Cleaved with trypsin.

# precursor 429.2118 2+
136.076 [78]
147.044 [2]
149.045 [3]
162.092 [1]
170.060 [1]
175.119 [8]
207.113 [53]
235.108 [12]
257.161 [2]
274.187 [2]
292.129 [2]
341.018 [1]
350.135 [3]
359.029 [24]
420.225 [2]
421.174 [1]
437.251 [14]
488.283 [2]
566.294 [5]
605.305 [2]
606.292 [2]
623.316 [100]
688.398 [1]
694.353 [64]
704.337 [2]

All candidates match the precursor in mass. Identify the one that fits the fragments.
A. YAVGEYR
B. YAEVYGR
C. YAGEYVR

YAGEYVR, candidate C. b and y ion matches: 4 for A, 4 for B and 9 for C.

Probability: 0.99
Marked peaks: y5 (623.32) | imm. Y (136.08) | y6 (694.35) | a2 (207.11) | y3 (437.25) | b2 (235.11) | y1 (175.12) | y4 (566.29) | internal-GEY (350.14) | y2 (274.19) | y3-NH3 (420.23) | y2-NH3 (257.16) | b3 (292.13) | y5-NH3 (606.29) | y5-H2O (605.31) | b4 (421.17)